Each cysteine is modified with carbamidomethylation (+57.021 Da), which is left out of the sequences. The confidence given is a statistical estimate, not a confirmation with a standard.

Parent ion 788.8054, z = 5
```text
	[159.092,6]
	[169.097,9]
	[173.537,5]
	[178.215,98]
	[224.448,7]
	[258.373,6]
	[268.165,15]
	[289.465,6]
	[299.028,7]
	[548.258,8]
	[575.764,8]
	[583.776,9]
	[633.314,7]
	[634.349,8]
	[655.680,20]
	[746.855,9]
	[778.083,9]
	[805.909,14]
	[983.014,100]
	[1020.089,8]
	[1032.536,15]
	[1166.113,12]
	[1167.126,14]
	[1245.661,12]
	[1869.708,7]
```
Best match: INNAHTIGCNAVSWAPAVVPGSLIDHPSGQK(+114.04)PNYIK (fair, 80%); or INNAHTIGCNAVSWAPAVVPGSLIDHPSGQKPNYIK(+114.04) (speculative, 5%)
The fragments leave the site open.
Source protein: Protein SEC13 homolog (SEC13, P55735); Precursor neutral mass: 3938.991 Da
Marked peaks under the best match:
- 159.092: imm(W)
- 169.097: int AP
- 268.165: int PAV
- 548.258: b10 2+
- 583.776: b11 2+
- 633.314: b12 2+
- 634.349: y5
- 655.680: y17 3+
- 805.909: y13 2+
- 983.014: y17 2+
- 1032.536: y18 2+
- 1166.113: y21 2+
- 1245.661: y10

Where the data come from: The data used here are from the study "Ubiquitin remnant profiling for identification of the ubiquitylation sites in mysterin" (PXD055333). The biological source of the sample is Homo sapiens. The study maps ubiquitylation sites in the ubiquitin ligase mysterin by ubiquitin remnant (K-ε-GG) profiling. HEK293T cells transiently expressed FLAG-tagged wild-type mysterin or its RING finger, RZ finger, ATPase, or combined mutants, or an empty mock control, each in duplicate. Sample details: strain: HEK293T; material: cells; genotype: mysterin RING finger and RZ finger mutant (H4014N/H4509A) overexpression; extract: K-ε-GG ubiquitin remnant peptide enrichment. Digestion protease: trypsin. Precursors were fragmented using HCD; instrument: Orbitrap Fusion Lumos.